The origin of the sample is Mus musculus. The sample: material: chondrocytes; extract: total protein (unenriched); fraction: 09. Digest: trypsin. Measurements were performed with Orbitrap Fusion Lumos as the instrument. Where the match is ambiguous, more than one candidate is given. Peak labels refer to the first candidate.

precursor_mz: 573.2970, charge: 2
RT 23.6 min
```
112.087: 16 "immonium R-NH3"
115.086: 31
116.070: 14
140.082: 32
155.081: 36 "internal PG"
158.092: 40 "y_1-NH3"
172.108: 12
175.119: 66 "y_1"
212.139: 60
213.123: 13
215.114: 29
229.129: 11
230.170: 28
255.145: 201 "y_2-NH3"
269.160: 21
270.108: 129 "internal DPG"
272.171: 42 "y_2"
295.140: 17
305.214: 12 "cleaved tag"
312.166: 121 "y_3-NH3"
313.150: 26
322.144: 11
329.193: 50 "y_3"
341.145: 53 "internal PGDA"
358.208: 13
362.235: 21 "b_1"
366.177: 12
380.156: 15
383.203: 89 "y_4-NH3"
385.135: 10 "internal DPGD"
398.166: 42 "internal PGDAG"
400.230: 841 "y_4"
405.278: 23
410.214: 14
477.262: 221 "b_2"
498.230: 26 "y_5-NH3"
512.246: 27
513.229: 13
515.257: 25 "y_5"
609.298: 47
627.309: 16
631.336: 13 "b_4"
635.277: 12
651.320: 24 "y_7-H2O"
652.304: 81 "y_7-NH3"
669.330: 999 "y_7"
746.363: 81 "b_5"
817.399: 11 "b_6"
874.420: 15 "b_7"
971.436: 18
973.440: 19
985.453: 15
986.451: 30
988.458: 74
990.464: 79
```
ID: [TMTpro]-GDPGDAGPR
Est. probability: 0.99
Modified residues: a TMTpro tag on the N-terminus
Elemental formula: C41[13C]7H77N13[15N]2O17
Theoretical neutral mass: 1144.5797 Da
Cleavages seen: 7 of 8
Protein's organism: Mus musculus